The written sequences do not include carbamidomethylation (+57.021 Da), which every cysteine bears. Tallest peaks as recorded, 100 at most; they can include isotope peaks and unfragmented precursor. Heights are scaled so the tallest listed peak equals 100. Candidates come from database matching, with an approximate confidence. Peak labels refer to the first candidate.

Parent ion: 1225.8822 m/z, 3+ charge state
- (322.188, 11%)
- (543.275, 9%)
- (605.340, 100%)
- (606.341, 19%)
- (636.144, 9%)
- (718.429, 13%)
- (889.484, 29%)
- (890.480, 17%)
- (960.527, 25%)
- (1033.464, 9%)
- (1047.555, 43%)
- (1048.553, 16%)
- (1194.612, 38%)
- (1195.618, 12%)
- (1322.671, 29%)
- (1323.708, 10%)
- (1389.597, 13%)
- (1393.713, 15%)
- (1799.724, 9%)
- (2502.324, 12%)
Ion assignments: 322.188 [y2] | 605.340 [y5] | 606.341 [y5 isotope] | 718.429 [y6] | 889.484 [y8] | 890.480 [y8 isotope] | 960.527 [y9] | 1047.555 [y10] | 1048.553 [y10 isotope] | 1194.612 [y11] | 1195.618 [y11 isotope] | 1322.671 [y13] | 1389.597 [b14] | 1393.713 [y14]
Top hit: NADGAFDDGDLANIFADGVEDCAGAFSAGNIPSVFR
How sure: 90%
PTMs: only the fixed ones
Molecular formula: C158H231N43O57S
Precursor mass error: +0.8 ppm
Species: Aspergillus brasiliensis
Neutral mass: 3674.625 Da
Residues the ladder does not order: N1-I14, F15-C22, G24-A25, G29-N30, P32-V34, F35-R36

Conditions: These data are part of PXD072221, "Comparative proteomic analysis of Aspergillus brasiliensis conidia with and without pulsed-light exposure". The biological material was derived from Aspergillus brasiliensis CBS 101740. Experimental condition: strain: CBS 101740; material: conidia; treatment: untreated control; dose: 0 J/cm2. Digestion: trypsin. Acquisition instrument: Q Exactive HF.